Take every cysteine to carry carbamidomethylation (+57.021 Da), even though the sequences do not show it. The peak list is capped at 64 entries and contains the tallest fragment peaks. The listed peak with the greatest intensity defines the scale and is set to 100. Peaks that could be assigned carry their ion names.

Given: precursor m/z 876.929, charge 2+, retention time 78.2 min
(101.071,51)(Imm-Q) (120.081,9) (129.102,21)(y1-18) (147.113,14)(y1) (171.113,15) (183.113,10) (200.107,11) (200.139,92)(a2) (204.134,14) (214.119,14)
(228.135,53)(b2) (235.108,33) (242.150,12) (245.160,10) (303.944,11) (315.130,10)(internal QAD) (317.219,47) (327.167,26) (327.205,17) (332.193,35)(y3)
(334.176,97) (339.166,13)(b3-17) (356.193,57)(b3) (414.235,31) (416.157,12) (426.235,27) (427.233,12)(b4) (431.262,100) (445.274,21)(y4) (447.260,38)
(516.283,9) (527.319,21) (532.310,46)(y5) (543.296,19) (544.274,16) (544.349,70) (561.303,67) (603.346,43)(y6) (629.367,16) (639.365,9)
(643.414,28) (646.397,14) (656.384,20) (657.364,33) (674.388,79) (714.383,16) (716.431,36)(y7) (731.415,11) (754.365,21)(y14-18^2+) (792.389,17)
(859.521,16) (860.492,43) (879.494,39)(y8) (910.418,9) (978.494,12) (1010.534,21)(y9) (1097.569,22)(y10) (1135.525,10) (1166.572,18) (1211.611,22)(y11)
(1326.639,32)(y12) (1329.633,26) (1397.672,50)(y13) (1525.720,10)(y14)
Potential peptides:
- NLQADNSMYLASLGQK, strong
Elemental formula: C74H121N21O26S | Monoisotopic mass: 1751.8512 Da | Cleavages seen: 13 of 15 | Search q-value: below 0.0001 | Source protein: GRIP and coiled-coil domain-containing protein 2 (Gcc2, Q8CHG3) | Position in protein: 558-573 | Species: Mus musculus | Neutral mass: 1751.843 Da | Stretches of unproven order: N1-L2, G14-Q15

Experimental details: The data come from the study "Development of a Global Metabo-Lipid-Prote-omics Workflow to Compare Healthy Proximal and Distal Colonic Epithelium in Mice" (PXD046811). Sample source (organism): Mus musculus. Proximal and distal colonic epithelium of healthy wild-type mice were compared using a combined metabolomics, lipidomics and proteomics workflow. Each colon region was sampled from four mice in three biopsies each. The proteomics data are label-free. Sample conditions: genotype: wild type; health: healthy. The protease used was trypsin. Setup: Q Exactive HF-X, HCD.